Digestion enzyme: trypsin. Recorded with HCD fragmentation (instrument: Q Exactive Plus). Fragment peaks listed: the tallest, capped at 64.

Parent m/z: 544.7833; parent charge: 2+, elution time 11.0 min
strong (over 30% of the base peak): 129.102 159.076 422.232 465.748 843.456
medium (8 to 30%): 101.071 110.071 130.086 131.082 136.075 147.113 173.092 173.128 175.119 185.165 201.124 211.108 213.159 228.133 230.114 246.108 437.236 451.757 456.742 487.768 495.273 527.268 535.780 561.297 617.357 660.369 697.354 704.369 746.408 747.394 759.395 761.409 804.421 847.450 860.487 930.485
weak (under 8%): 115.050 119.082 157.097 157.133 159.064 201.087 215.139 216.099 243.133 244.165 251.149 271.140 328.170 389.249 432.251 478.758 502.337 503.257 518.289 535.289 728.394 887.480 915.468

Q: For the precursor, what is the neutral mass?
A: It is 1087.552 Da, since (m/z − 1.00728) × 2 gives that value.

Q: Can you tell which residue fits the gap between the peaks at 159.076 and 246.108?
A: With a residue mass of 87.032, serine (S) matches the gap of 87.032.

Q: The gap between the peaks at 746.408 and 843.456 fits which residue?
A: The gap amounts to 97.048; the matching residue is proline (P) at residue mass 97.053.

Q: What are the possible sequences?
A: {"SASPEDLK(gg)K": "99%"}

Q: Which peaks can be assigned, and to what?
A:
| m/z | ion |
|---|---|
| 147.113 | y1 |
| 389.249 | y2 |
| 502.337 | y3 |
| 617.357 | y4 |
| 746.408 | y5 |
| 843.456 | y6 |
| 422.232 | y6++ |
| 930.485 | y7 |
| 465.748 | y7++ |
| 159.076 | b2 |
| 246.108 | b3 |
| 129.102 | y1-H2O |
| 130.086 | y1-NH3 |
| 728.394 | y5-H2O |
| 456.742 | y7-H2O++ |
| 131.082 | a2 |
| 535.780 | precursor-H2O++ |
| 697.354 | int PEDLK(gg) |